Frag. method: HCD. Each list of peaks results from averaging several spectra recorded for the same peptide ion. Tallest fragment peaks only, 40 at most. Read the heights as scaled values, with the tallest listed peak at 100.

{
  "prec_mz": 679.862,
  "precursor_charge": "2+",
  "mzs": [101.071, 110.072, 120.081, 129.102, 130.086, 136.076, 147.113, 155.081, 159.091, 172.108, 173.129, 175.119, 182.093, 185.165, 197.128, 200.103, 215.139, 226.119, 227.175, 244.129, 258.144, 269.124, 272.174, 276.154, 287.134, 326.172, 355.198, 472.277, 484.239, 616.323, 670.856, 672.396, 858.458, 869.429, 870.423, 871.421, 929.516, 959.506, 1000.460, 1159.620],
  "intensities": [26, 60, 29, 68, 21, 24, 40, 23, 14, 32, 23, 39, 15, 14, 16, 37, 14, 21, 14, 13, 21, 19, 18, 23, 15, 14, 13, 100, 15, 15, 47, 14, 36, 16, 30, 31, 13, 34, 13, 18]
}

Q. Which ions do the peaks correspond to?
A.
101.071,a1
129.102,y1-H2O
130.086,y1-NH3
147.113,y1
172.108,a2
182.093,b2-H2O
197.128,PV internal
200.103,b2
215.139,LT internal
258.144,y2-H2O
269.124,b3-H2O
276.154,y2
287.134,b3
326.172,PVE internal
472.277,y4
484.239,b5-NH3
670.856,parent-H2O 2+
672.396,y6
858.458,y8
869.429,b9-H2O
870.423,b9-NH3
871.421,b9-NH3 M+1
959.506,y9
1159.620,y11

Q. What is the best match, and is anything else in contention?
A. QASLTGESLPVEK
Reliability: 0.99
Close rivals: none

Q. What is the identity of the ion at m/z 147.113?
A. m/z 147.113 is labelled y1, which refers to the last residue (K), charge 1+.

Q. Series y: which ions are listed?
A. y1, y2, y4, y6, y8, y9 and y11.